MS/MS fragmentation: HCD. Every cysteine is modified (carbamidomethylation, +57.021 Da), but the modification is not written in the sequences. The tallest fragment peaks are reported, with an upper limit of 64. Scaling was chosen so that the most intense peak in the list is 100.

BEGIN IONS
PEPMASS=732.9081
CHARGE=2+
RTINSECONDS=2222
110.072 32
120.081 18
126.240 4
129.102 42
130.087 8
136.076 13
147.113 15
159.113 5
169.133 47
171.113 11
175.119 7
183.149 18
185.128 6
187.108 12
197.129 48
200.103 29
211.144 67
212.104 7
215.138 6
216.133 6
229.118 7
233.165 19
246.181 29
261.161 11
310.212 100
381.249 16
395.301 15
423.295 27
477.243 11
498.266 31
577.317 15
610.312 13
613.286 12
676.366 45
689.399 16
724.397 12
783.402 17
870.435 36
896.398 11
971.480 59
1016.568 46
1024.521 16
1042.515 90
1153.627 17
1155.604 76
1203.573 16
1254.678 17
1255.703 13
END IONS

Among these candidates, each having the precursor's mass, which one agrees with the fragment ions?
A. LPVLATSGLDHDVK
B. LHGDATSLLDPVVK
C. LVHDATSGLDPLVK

Pick A, LPVLATSGLDHDVK. The number of matched b and y ions is 15 for A, 4 for B and 4 for C.

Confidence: 99%
Fragment assignments:
- 110.072: H immonium
- 129.102: y1-H2O
- 130.087: y1-NH3
- 147.113: y1
- 169.133: int PV-CO
- 171.113: int GL
- 183.149: a2
- 185.128: int LA
- 197.129: int PV
- 211.144: b2
- 229.118: int LD
- 246.181: y2
- 310.212: b3
- 381.249: int PVLA
- 395.301: a4
- 423.295: b4
- 477.243: y9-H2O^2+
- 498.266: y4
- 610.312: b12^2+
- 613.286: y5
- 676.366: y13^2+
- 724.397: precursor-NH3^2+
- 783.402: y7
- 870.435: y8
- 971.480: y9
- 1042.515: y10
- 1155.604: y11
- 1254.678: y12